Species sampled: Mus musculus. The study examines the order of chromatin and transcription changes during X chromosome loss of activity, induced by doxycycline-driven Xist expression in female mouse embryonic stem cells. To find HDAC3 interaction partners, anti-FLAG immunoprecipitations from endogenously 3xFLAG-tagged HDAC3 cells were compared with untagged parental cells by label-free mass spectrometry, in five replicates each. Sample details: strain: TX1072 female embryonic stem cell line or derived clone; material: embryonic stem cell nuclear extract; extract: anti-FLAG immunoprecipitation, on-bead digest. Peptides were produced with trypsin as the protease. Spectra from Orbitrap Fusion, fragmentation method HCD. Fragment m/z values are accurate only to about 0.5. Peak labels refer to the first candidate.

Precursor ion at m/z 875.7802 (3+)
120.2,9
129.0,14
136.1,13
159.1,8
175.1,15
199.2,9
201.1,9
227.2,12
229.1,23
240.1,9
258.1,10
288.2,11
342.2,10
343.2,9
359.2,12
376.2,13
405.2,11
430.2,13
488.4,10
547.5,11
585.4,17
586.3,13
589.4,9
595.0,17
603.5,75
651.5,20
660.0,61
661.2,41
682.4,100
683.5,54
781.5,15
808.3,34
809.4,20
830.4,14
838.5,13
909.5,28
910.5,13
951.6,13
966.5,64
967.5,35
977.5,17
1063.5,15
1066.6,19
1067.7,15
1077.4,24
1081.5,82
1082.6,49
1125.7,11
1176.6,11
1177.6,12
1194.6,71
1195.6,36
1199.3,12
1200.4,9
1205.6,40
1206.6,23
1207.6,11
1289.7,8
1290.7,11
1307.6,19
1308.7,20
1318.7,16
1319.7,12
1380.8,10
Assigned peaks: F immonium (120.2); Y immonium (136.1); y1 (175.1); a2 (201.1); b2 (229.1); y2 (288.2); y3-NH3 (342.2); y3 (359.2); b3 (376.2); a4 or y7^2 (405.2); y4 (430.2); b10^2 (603.5); b11^2 (660.0); y7 (808.3); y7 iso1 (809.4); b14^2 (830.4); y8 or b16^2 (909.5); y9 (966.5); y9 iso1 (967.5); y10-H2O (1063.5); b9 (1077.4); y10 (1081.5); y10 iso1 (1082.6); y11-H2O (1176.6); a10 or y11-NH3 (1177.6); y11 (1194.6); y11 iso1 (1195.6); y21^2 (1199.3); b10 (1205.6); b10 iso1 (1206.6); y12-H2O (1289.7); y12-NH3 or a11 (1290.7); y12 (1307.6); y12 iso1 (1308.7); b11 (1318.7); b11 iso1 (1319.7)
Top hit: NNFGVREPYQILLDGTFCQAALR 0.99
PTMs: none; Theoretical neutral mass: 2624.3169 Da; Mass error: +0.7 ppm; From protein: rRNA-processing protein UTP23 homolog (Utp23, Q9CX11); Location: 18-40; Species: Mus musculus